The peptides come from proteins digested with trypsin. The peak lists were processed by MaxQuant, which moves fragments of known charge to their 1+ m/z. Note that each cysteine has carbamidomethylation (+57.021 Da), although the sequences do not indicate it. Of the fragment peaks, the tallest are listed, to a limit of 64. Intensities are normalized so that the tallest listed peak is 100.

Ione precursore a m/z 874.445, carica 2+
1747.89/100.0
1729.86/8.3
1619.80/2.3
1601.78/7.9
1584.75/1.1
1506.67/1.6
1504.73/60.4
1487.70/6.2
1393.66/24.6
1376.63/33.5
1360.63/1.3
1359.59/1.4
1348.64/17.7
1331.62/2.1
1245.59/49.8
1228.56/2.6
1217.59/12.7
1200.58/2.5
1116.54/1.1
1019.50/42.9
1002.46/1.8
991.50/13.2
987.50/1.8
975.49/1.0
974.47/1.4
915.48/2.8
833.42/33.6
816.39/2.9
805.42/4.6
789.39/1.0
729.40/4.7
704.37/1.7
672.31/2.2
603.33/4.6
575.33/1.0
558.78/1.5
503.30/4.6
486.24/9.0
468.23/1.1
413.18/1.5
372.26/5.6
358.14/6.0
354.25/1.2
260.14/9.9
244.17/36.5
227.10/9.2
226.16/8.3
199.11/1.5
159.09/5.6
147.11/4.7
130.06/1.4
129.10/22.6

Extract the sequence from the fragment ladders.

The precursor m/z of 874.445 at charge 2+ translates to a neutral mass of 1746.875 Da.

y series | from C-terminus | start H2O + H+ (19.018):
y1 147.11: +128.09 = K
y2 244.17: +97.06 = P
y3 372.26: +128.09 = K
y4 503.30: +131.04 = M
y6 729.40: +226.10 = a gap, perhaps E + P
y7 915.48: +186.08 = W
Last y -> MH+ (whole peptide): 832.40 = residues left unassigned

b series read N-terminus first; origin at a proton (1.007):
b? 603.33: +602.32 = residues left unassigned
b? 704.37: +101.04 = T
b? 833.42: +129.05 = E
b? 1019.50: +186.08 = W
b? 1116.54: +97.04 = P
b? 1245.59: +129.05 = E
b? 1376.63: +131.04 = M
b? 1504.73: +128.10 = K
b? 1601.78: +97.05 = P
From: last b ion; to: whole peptide (MH+ - H2O); difference: 128.09 = K

Result: [602.32 Da]TEWPEMKPK, incomplete where a mass is shown.

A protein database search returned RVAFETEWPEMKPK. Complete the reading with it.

Gap 602.32 -> RVAFE (602.318)
The whole peptide comes to 1746.876 Da, against 1746.875 measured.

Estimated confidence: 0.99
Annotation:
129.10: y1-H2O
147.11: y1
159.09: immonium W
199.11: internal-PE-CO
226.16: y2-H2O
227.10: internal-PE
244.17: y2
260.14: internal-MK
354.25: y3-H2O
358.14: internal-PEM
372.26: y3
413.18: internal-EWP
486.24: internal-PEMK
503.30: y4
558.78: b9++
575.33: a5
603.33: b5
704.37: b6
729.40: y6
805.42: a7
816.39: b7-NH3
833.42: b7
915.48: y7
991.50: a8
1002.46: b8-NH3
1019.50: b8
1116.54: b9
1217.59: a10
1228.56: b10-NH3
1245.59: b10
1348.64: a11
1376.63: b11
1487.70: b12-NH3
1504.73: b12
1584.75: b13-NH3
1601.78: b13
1747.89: prec